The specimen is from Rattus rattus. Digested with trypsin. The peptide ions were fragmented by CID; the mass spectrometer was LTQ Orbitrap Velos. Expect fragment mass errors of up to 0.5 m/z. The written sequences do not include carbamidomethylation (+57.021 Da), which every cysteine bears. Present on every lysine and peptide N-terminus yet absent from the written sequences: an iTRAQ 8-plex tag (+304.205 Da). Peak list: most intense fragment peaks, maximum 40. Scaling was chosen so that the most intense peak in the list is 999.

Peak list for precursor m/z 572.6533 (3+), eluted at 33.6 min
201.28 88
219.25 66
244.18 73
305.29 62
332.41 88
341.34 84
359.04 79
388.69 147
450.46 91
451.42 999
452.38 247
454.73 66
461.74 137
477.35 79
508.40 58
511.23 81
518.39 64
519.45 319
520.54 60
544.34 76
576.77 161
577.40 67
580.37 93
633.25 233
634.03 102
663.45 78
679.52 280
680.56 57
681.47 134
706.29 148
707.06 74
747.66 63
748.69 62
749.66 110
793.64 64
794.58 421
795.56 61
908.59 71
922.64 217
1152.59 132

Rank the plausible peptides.
M(ox)QTINEDLK
Certainty: high, 99%

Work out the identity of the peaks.
451.42 y1
794.58 b4
519.45 b6^2+
679.52 y3
633.25 y8^2+ or b8^2+
922.64 y5
576.77 b7^2+
461.74 y5^2+
681.47 b3
1152.59 b7
580.37 b2
341.34 b3^2+
663.45 b3-18
908.59 b5
454.73 b5^2+
518.39 y6^2+
795.56 b4 iso1
680.56 y3 iso1

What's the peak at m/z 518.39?
m/z 518.39 is due to y6^2+, that is, the last 6 residues (INEDLK), charge 2+.

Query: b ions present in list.
b2, b3, b4, b5, b6 and b7.

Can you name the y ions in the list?
y1, y3, y5 and y6.